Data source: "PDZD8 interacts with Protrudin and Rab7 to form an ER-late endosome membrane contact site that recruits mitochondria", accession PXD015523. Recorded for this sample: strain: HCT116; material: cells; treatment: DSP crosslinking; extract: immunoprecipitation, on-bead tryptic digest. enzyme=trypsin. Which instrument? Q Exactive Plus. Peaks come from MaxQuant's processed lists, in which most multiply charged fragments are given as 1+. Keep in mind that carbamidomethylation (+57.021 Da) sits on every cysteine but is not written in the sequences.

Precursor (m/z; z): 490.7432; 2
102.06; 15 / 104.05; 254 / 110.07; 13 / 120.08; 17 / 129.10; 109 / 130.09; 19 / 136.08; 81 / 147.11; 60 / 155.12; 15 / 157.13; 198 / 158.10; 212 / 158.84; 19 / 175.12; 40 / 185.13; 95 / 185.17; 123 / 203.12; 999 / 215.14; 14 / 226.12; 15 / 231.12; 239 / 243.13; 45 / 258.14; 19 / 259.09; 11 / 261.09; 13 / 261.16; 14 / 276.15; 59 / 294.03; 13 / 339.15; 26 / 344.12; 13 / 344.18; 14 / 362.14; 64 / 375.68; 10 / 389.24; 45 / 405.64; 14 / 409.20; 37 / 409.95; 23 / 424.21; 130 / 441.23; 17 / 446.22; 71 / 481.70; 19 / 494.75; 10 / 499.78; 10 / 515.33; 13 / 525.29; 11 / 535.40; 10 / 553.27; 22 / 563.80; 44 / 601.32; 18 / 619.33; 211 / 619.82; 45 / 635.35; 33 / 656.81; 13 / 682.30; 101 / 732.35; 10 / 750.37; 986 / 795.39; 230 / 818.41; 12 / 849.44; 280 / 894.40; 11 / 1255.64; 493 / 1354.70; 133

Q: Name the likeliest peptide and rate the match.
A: {"MVMETIEK": 0.99}

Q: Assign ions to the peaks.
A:
147.11 y1+ +K
276.15 y2+ +E
389.24 y3+ +I
619.33 y5+ +ET
750.37 y6+ +M
375.68 y6++
849.44 y7+ +V
231.12 b2+ +MV
129.10 y1-H2O+
130.09 y1-NH3+
258.14 y2-H2O+
601.32 y5-H2O+
732.35 y6-H2O+
203.12 a2+
215.14 int TI
243.13 int IE
261.09 int ME
344.18 int ETI
362.14 int MET
102.06 Imm-E
104.05 Imm-M

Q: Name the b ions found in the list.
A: b2.

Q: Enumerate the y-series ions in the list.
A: y1, y2, y3, y5, y6 and y7.

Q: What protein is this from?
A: Splicing factor 3B subunit 1 (SF3B1, O75533), residues 867 to 874.

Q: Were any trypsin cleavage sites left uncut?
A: There are none.